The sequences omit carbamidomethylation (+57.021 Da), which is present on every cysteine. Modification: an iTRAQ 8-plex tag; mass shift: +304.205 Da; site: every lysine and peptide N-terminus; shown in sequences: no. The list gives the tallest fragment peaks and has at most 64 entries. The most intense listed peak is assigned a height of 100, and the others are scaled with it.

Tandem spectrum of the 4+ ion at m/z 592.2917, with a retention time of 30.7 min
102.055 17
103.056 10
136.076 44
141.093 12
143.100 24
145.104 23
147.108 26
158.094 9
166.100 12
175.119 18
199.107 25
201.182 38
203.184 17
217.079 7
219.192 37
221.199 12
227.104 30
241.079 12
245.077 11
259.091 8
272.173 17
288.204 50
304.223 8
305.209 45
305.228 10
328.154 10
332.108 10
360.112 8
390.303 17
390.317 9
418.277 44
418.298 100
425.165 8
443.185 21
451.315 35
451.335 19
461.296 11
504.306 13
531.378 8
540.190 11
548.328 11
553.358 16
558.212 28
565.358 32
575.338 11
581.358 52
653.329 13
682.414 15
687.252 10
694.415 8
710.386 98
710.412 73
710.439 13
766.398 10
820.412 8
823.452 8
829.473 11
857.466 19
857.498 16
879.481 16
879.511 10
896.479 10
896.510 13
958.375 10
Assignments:
451.315,y1
565.358,y2
694.415,y3
823.452,y4
418.298,b1
581.358,b2
710.412,b3
857.466,b4
548.328,y2-NH3
390.303,a1
553.358,a2
682.414,a3
829.473,a4
332.108,TDD internal
102.055,immonium E
136.076,immonium Y
Potential peptides:
1) IYEFPETDDEEENK [0.99]
Mass error: -1.9 ppm
Backbone bonds with an ion: 8 of 13
From protein: Septin (SEPTIN7, A0ABI7WMC4)
Neutral mass: 2365.138 Da
Residues the ladder does not order: P5-E10

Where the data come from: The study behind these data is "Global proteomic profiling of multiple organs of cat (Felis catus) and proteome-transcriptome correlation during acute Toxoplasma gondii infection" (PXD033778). The biological material was derived from Felis catus. Sample details: time: 7 days post-infection. The enzyme used for digestion was trypsin. The peptides were measured on TripleTOF 5600.